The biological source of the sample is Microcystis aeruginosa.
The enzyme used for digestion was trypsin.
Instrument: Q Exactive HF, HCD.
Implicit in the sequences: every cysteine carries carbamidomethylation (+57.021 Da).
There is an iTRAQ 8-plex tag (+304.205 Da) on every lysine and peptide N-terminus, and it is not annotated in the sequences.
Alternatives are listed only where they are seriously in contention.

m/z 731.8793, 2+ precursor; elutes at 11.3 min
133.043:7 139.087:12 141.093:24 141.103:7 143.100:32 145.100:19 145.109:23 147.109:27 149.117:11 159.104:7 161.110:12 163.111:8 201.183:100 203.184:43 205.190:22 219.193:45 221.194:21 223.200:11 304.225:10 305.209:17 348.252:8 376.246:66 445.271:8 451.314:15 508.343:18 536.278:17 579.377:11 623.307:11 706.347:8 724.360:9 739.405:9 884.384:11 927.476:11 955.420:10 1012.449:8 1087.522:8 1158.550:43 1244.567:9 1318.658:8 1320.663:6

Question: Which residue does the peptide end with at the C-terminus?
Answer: Lysine (K).

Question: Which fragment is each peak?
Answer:
451.314: y1
508.343: y2
579.377: y3
739.405: y4
927.476: y6
1087.522: y7
376.246: b1
536.278: b2
623.307: b3
724.360: b4
884.384: b5
955.420: b6
1012.449: b7
706.347: b4-H2O
348.252: a1
133.043: imm. C(cam)
305.209: whole tag

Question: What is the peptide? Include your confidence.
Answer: ACSTCAGK
Estimated probability: 99%

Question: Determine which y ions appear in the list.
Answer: y1, y2, y3, y4, y6 and y7.

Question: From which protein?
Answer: Ferredoxin I (petF1, B0JNP5), residues 44 to 51.